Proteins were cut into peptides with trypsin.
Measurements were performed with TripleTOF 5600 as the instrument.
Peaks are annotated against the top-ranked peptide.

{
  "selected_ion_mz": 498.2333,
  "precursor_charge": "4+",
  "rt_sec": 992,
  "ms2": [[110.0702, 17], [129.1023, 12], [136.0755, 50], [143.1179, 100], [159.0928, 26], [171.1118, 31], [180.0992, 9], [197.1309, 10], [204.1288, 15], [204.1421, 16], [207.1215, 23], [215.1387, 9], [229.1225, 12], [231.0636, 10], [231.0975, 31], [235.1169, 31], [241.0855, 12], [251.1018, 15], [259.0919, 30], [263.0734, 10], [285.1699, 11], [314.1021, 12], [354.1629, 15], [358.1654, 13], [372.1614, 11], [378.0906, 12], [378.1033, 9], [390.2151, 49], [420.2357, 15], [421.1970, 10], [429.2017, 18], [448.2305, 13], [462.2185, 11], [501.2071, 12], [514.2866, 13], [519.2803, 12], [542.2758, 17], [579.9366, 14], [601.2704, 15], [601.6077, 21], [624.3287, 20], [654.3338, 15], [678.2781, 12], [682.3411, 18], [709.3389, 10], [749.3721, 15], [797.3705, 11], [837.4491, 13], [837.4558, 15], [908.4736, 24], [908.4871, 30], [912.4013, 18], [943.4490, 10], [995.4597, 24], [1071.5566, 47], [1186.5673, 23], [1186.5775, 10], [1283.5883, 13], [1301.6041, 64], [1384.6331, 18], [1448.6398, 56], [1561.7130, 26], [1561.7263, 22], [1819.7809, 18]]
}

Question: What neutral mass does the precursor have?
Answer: 1988.904 Da, which is the difference m/z − 1.00728 multiplied by 4.

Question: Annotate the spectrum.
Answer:
m/z 110.0702: imm(H)
m/z 129.1023: y1-18
m/z 136.0755: imm(Y)
m/z 143.1179: a2
m/z 159.0928: imm(W)
m/z 171.1118: b2
m/z 207.1215: int(PH-28)
m/z 229.1225: int(VE)
m/z 231.0636: int(DD)
m/z 231.0975: int(EE-28)
m/z 235.1169: int(PH)
m/z 241.0855: int(EE-18)
m/z 259.0919: int(EE)
m/z 263.0734: int(M[Oxidation]D)
m/z 285.1699: int(AGR)
m/z 358.1654: int(VEE)
m/z 378.1033: int(M[Oxidation]DD)
m/z 390.2151: y3
m/z 421.1970: int(PHW)
m/z 429.2017: b4
m/z 448.2305: int(YAGR)
m/z 514.2866: a5
m/z 542.2758: b5
m/z 624.3287: y5
m/z 837.4491: y7
m/z 908.4871: y8
m/z 995.4597: prec^2+
m/z 1071.5566: y9
m/z 1186.5775: y10
m/z 1283.5883: y11-18
m/z 1301.6041: y11
m/z 1384.6331: y12-64
m/z 1448.6398: y12
m/z 1561.7263: y13
m/z 1819.7809: y15

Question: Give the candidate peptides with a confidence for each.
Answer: AVEEIM[Oxidation]DDYAGRPHWGK
How sure: very strong, 99%